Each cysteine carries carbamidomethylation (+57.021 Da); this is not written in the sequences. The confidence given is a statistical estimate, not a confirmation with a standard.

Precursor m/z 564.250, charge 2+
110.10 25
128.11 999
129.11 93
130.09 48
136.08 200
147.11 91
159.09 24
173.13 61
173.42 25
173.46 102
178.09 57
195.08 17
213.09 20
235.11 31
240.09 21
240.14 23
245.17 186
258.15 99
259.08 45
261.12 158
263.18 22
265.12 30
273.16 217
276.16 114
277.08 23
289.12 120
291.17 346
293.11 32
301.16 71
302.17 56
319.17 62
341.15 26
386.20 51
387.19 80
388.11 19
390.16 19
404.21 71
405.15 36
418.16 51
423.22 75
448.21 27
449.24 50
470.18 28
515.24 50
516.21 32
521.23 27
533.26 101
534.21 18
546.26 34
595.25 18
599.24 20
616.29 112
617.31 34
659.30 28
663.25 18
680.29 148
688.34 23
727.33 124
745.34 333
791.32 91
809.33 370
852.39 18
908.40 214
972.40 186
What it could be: {"(+42.01)-LYEM(+15.99)EQEK": "highly likely"}
Modified residues: acetylation on the N-terminus and oxidation on M4 | Theoretical neutral mass: 1126.4852 Da | Intensity explained: 67% | Backbone bonds with an ion: 7 of 7 | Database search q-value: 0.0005 | Precursor neutral mass: 1126.485 Da | Order not fixed by the main ion series: none
What each peak is:
- 128.11: a1
- 809.33: y6
- 291.17: a2
- 745.34: y6-CH4SO
- 908.40: y7-CH4SO
- 136.08: immonium Y
- 972.40: y7
- 680.29: y5
- 276.16: y2
- 616.29: y5-CH4SO
- 533.26: y4
- 258.15: y2-H2O
- 791.32: y6-H2O
- 147.11: y1
- 387.19: y3-NH3
- 301.16: b2-H2O
- 404.21: y3
- 319.17: b2
- 386.20: y3-H2O
- 515.24: y4-H2O
- 130.09: y1-NH3
- 259.08: internal-EM(+15.99)-H2O
- 293.11: internal-YE
- 265.12: internal-YE-CO
- 448.21: b3
- 277.08: internal-EM(+15.99)
- 595.25: b4

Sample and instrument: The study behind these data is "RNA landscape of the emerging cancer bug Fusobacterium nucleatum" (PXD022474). In terms of species, the sample is from Fusobacterium nucleatum subsp. nucleatum ATCC 23726. Experimental condition: strain: ATCC 23726. The digest was prepared with trypsin. Spectra were recorded on Orbitrap Fusion using HCD fragmentation.